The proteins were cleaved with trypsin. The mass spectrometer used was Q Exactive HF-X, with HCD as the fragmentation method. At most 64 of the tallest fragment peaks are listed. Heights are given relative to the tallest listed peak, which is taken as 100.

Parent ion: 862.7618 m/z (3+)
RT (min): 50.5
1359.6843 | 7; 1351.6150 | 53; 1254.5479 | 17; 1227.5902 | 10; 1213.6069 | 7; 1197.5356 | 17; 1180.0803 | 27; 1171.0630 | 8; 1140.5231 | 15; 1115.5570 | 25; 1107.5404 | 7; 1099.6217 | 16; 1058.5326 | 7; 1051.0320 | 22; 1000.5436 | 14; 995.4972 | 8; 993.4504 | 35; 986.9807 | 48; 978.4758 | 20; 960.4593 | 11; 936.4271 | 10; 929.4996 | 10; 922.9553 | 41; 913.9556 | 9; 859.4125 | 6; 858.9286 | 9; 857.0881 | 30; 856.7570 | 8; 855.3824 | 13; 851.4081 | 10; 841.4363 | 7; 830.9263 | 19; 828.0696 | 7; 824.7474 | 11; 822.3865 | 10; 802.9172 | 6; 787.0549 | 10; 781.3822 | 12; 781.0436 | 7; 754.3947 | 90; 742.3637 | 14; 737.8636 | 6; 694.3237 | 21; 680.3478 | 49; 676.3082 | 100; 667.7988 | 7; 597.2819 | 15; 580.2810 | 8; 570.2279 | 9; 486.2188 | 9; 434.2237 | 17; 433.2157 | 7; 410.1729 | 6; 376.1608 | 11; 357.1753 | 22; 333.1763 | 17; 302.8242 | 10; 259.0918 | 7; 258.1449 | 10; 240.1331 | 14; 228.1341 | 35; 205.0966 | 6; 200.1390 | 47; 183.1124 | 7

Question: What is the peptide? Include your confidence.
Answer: NLEEKQGAEIDGRSVSLYYTGEK
Conf.: 0.99
Competing matches: none in contention

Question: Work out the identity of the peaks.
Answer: 200.14 = a2, 228.13 = b2, 258.14 = y2-H2O, 259.09 = internal EE, 333.18 = y3, 357.18 = b3, 434.22 = y4, 486.22 = b4, 597.28 = y5, 680.35 = y12(2+), 737.86 = y13(2+), 742.36 = b6, 781.38 = b7-H2O, 787.05 = y21(3+), 824.75 = y22(3+), 856.76 = p-H2O(3+), 857.09 = p-NH3(3+), 858.93 = y15(2+), 913.96 = b17(2+), 922.96 = y17(2+), 960.46 = y8, 978.48 = y18-NH3(2+), 986.98 = y18(2+), 995.50 = b18(2+), 1051.03 = y19(2+), 1115.56 = y20(2+), 1171.06 = y21-H2O(2+), 1180.08 = y21(2+), 1227.59 = b11, 1359.68 = y12